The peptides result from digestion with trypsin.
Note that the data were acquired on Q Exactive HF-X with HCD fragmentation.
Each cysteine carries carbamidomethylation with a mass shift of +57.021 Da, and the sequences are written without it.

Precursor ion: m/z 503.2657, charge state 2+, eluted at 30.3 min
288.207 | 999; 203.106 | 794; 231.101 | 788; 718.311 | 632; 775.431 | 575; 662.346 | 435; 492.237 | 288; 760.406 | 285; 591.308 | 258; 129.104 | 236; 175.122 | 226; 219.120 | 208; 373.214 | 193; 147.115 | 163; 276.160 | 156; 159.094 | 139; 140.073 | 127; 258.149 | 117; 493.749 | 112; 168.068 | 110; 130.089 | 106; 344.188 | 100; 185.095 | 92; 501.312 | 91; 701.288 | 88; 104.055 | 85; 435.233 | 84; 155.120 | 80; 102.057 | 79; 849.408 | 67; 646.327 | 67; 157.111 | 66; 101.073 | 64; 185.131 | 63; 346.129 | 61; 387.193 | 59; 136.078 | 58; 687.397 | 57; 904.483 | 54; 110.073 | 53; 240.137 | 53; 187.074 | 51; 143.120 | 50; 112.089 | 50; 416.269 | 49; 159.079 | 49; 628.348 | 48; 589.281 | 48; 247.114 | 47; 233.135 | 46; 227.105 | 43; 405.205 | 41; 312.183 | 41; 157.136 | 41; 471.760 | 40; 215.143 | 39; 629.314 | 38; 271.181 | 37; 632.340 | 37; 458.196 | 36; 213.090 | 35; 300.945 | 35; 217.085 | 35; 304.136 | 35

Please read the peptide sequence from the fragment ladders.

Precursor m/z 503.2657, charge 2+, neutral mass 1004.517 Da.

We read the y series from the C-terminus, starting from water plus a proton (19.018):
y1 147.115: +128.097 = K
y2 276.160: +129.045 = E
y3 405.205: +129.045 = E
y4 492.237: +87.032 = S
y5 591.308: +99.071 = V
y6 662.346: +71.038 = A
y7 775.431: +113.085 = L/I
y8 904.483: +129.052 = E
What remains between the final y ion and the whole peptide (MH+)? 101.04 = T

The b-ion series, read from the N-terminus, with a start of 1.007 (one proton):
b2 231.101: +230.094 = a gap that could be E + T, or M + V
b3 344.188: +113.087 = L/I

The peptide TELAVSEEK is the match, with a theoretical mass of 1004.503 Da. Telling L from I takes more than these masses.

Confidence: high, 99%
Ion assignments:
* 102.06 = Imm-E
* 129.10 = y1-H2O
* 130.09 = y1-NH3
* 147.12 = y1
* 157.14 = internal-LA-CO
* 185.13 = internal-LA
* 203.11 = a2
* 213.09 = b2-H2O
* 217.09 = internal-SE
* 231.10 = b2
* 258.15 = y2-H2O
* 276.16 = y2
* 344.19 = b3
* 346.13 = internal-SEE
* 387.19 = y3-H2O
* 405.21 = y3
* 492.24 = y4
* 591.31 = y5
* 662.35 = y6
* 775.43 = y7
* 904.48 = y8